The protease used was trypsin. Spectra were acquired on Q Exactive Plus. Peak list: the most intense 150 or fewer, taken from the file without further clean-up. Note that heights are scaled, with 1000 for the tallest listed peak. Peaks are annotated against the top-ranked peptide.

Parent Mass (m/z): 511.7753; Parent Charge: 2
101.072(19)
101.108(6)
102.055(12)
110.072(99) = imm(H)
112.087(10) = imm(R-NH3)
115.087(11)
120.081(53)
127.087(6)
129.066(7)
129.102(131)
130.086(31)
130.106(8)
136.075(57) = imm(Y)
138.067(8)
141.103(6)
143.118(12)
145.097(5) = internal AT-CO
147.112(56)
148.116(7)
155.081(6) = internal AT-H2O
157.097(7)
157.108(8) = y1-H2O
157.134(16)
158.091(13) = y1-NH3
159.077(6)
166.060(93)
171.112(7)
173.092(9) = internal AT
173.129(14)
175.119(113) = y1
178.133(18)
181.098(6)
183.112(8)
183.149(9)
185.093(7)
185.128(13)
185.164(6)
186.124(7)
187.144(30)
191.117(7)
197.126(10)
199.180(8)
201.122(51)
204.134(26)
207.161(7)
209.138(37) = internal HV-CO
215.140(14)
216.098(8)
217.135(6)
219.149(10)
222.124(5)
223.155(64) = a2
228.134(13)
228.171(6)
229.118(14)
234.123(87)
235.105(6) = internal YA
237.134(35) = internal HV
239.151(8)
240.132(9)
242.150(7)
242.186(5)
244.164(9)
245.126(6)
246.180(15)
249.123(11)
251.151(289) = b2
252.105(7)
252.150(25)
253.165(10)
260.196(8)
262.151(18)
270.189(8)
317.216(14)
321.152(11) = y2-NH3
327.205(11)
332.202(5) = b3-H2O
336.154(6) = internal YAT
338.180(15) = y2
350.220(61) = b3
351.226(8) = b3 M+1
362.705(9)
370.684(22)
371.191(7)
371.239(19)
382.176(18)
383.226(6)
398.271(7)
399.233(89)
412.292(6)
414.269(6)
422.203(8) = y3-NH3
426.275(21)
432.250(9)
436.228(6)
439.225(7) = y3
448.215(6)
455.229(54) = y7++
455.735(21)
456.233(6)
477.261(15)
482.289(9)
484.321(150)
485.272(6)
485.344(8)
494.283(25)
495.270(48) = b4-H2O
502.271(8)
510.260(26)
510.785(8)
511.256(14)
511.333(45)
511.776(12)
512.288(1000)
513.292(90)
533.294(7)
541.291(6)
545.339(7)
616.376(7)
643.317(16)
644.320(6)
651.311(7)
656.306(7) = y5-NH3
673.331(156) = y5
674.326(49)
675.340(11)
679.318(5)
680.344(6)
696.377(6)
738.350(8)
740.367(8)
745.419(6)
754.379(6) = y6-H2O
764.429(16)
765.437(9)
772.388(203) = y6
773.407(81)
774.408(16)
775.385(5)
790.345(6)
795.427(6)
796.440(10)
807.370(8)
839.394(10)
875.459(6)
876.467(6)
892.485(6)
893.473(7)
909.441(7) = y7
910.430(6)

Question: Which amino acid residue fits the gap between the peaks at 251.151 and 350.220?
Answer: Observed 99.069, residue mass 99.068, matched to valine (V).

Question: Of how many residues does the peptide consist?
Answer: Number of residues: 8.

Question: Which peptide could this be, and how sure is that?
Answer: LHVYATYR
Estimated confidence: very high, 99%

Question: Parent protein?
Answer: NDR1/HIN1-like protein 12 (NHL12, Q9SJ54), residues 92 to 99; number of other genes with the same peptide: 1.